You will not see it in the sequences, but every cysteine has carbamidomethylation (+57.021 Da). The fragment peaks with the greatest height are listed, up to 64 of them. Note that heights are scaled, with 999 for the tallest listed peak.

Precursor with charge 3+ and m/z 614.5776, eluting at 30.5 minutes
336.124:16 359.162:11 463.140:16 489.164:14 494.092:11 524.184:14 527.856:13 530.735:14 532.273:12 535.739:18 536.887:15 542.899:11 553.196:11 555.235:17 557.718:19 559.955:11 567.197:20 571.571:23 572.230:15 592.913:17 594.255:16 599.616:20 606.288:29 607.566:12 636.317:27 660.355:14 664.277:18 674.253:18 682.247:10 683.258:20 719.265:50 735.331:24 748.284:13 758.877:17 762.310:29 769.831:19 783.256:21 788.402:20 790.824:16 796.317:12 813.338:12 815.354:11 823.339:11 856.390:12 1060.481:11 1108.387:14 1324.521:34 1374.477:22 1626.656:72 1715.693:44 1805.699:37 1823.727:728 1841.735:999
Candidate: ESSSQPLPDLEQMAEK and an iron(III) ion in place of three protons (+52.911 Da), position not fixed by the fragments
Conf.: 40%
Alternative assignments: nothing close
Observed mass: 1840.711 Da
Peak annotations: y6-H2O++ 359.162, y15+++ 571.571, y5+ 606.288, y6+ 735.331, y13++ 769.831, y14++ 813.338, p+ 1841.735

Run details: Species sampled: Periconia digitata. Recorded for this sample: strain: Y3 (CNCM I-4278); material: mycelium. Digestion was done with trypsin. Data acquired on timsTOF Pro.